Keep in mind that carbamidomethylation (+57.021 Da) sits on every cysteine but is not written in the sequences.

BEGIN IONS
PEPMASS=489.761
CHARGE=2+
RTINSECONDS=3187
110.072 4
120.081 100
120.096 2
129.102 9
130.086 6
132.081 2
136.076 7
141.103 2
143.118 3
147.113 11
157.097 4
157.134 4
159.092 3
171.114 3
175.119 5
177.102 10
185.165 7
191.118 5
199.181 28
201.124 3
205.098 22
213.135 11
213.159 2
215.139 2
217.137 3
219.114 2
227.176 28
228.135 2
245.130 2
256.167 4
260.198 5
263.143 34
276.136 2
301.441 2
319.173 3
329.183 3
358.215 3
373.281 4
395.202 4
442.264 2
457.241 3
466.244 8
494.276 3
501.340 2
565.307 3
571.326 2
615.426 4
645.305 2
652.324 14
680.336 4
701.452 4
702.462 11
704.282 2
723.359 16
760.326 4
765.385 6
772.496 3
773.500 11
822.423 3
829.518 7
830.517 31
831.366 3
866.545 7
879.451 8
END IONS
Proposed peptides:
#1 VGVAWFGSR (prob. 0.99)
Chemical formula: C46H67N13O11
Monoisotopic mass: 977.5083 Da
Cleavages seen: 7 of 8
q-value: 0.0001
Source protein: LLGL scribble cell polarity complex component 2 (llgl2, Q7SZE3)
Residues whose order the peaks leave open: G7-S8
Fragment matches: 120.081 is immonium F, 723.359 is y6, 652.324 is y5, 129.102 is a2, 879.451 is y8, 466.244 is y4, 175.119 is y1, 256.167 is b3, 157.097 is b2, 159.092 is immonium W, 822.423 is y7, 319.173 is y3, 228.135 is int GVA
Probably co-isolated: FGASLQILK (2+, m/z 488.79): 147.113 is y1, 205.098 is b2, 260.198 is y2, 276.136 is b3, 373.281 is y3, 501.340 is y4, 772.496 is y7, 829.518 is y8

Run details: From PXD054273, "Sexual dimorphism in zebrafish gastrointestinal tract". Source species: Danio rerio. The sample: material: gastrointestinal tract. Digestion enzyme: trypsin. Precursors were fragmented using HCD; instrument: Q Exactive HF.